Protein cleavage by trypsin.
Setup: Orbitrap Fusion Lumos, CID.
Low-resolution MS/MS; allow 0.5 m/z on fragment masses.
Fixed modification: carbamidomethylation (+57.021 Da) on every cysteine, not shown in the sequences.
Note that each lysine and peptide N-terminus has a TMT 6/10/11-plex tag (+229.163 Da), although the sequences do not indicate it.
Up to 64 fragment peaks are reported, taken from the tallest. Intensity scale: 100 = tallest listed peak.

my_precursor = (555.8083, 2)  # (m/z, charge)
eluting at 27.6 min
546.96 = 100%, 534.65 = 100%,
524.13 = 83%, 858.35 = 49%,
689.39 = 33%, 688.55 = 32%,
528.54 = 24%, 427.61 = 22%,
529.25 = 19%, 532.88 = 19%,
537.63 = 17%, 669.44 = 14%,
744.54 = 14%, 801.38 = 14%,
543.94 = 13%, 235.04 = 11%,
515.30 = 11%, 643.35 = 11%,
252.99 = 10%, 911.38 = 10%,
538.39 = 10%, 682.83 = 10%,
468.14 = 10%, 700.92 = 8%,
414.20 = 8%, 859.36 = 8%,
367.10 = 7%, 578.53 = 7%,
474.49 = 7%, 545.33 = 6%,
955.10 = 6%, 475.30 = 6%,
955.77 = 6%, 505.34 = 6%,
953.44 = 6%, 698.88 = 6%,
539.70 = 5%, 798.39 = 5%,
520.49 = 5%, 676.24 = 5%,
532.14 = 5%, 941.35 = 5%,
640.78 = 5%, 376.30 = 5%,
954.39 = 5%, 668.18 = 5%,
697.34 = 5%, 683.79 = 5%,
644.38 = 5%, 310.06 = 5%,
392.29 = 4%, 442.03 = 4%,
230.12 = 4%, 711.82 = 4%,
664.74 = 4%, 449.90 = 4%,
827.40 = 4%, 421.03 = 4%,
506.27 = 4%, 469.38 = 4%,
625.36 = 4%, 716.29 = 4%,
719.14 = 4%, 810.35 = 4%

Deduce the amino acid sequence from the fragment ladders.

The precursor is at m/z 555.8083, its charge is 2+, and its neutral mass is 1109.602 Da.

y series, reading in from the C-terminus, initial value water plus a proton (19.018):
y2 252.99: +233.97 = a gap that could be A + Y, or F + S, or H + P, or M(+15.99) + S
y3 310.06: +57.07 = G
y4 367.10: +57.04 = G
y5 468.14: +101.04 = T
y7 697.34: +229.20 = a gap that could be D + N, or Q + T
y8 810.35: +113.01 = L/I
Last y -> MH+ (whole peptide): 300.26 = A with the terminal +229.16

b ladder, starting at 1.007 for a proton, read from the N-terminus:
b2 414.20: +413.19 = a gap that could be A + L/I, or P + S, after taking off the terminal +229.16
b3 515.30: +101.10 = T
b4 643.35: +128.05 = Q
b6 801.38: +158.03 = a gap that could be A + S, or G + T
b7 858.35: +56.97 = G
From the last b ion to the whole peptide (MH+ - H2O): 234.25 = a gap that could be A + Y, or F + S, or H + P, or M(+15.99) + S

Partial sequence: ALTQTGG[gap 233.97]. L = Leu or Ile.

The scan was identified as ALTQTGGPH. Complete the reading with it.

The gap of 233.97 is PH, calculated 234.112.
The peptide's calculated mass is 1109.603 Da.

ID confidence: very strong
Fragment assignments: 252.99 [y2] | 310.06 [y3] | 367.10 [y4] | 468.14 [y5] | 697.34 [y7] | 810.35 [y8] | 414.20 [b2] | 515.30 [b3] | 643.35 [b4] | 801.38 [b6] | 858.35 [b7] | 235.04 [y2-H2O] | 625.36 [b4-H2O] | 546.96 [parent-H2O++] | 644.38 [b4 13C] | 859.36 [b7 13C]